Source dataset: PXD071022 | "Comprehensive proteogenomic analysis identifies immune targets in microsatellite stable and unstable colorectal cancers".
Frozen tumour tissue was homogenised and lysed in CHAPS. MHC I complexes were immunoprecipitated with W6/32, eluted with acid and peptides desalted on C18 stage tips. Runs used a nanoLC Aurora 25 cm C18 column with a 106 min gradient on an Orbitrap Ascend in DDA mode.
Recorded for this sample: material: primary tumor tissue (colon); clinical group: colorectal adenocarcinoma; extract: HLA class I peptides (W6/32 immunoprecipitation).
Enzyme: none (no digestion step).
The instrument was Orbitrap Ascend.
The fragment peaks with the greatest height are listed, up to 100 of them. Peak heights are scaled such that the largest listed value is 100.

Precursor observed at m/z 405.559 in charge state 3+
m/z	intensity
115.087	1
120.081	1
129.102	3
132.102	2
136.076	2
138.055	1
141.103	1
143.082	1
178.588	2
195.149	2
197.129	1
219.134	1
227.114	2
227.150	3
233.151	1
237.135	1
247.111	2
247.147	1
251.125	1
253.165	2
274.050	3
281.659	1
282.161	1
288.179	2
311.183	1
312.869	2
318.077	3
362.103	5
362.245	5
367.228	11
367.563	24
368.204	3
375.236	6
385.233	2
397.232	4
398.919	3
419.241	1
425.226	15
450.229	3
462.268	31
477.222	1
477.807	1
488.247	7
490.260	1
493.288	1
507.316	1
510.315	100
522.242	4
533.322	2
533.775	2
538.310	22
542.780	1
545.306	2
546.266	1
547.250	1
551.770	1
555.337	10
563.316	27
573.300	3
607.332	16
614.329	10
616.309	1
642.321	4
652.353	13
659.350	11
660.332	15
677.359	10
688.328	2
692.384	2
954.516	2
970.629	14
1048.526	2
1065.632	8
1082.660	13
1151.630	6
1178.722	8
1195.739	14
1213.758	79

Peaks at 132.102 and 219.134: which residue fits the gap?
Taking the difference yields 87.032, in agreement with serine (S), residue mass 87.032.

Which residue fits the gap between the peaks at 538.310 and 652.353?
Taking the difference yields 114.043, in agreement with asparagine (N), residue mass 114.043.

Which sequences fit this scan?
GPRGGLNTSRSL, confident

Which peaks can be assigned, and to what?
y1 = 132.102; y2 = 219.134; y5(2+) = 282.161; b3 = 311.183; b4 = 368.204; y3 = 375.236; a5 = 397.232; b5 = 425.226; y4 = 462.268; b10-NH3(2+) = 490.260; a6 = 510.315; b11-NH3(2+) = 533.775; b6 = 538.310; y5-H2O = 545.306; y5 = 563.316; b7 = 652.353; y6-H2O = 659.350; y6-NH3 = 660.332; y6 = 677.359

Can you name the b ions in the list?
b3, b4, b5, b6 and b7.

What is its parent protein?
Myocyte-specific enhancer factor 2B (MEF2B, Q02080), residues 217 to 228.

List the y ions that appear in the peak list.
y1, y2, y3, y4, y5 and y6.